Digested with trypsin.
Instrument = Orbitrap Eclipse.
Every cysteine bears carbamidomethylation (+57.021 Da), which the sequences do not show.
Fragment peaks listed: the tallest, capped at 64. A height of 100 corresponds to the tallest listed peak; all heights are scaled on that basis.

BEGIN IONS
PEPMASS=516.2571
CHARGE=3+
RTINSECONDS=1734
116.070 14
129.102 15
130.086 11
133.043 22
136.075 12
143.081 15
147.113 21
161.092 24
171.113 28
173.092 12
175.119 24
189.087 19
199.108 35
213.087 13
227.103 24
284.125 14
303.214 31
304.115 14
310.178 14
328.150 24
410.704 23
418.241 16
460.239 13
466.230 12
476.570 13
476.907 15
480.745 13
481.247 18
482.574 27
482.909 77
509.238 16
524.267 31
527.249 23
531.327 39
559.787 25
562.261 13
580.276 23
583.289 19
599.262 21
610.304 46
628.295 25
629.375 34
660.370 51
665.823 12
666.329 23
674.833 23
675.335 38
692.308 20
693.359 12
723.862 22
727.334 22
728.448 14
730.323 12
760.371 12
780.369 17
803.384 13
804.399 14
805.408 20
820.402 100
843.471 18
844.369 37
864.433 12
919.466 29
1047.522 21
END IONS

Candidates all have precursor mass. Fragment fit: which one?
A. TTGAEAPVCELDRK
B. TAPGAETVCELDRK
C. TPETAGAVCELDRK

C fits best. b and y ions matched to peaks: 10 for A, 12 for B and 17 for C.

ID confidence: 0.99
Fragment annotation: y1-H2O (129.102), y1-NH3 (130.086), imm C(cam) (133.043), y1 (147.113), a2 (171.113), TA internal (173.092), b2 (199.108), PE internal (227.103), y2 (303.214), b3 (328.150), y6++ (410.704), y3 (418.241), y7++ (460.239), y13+++ (482.574), y9++ (524.267), PETAGA internal (527.249), y4 (531.327), y10++ (559.787), y11++ (610.304), b7 (628.295), y5 (660.370), y12-H2O++ (665.823), y12-NH3++ (666.329), y12++ (674.833), b13-NH3++ (692.308), y6-NH3 (803.384), y6 (820.402), y7 (919.466), y9 (1047.522)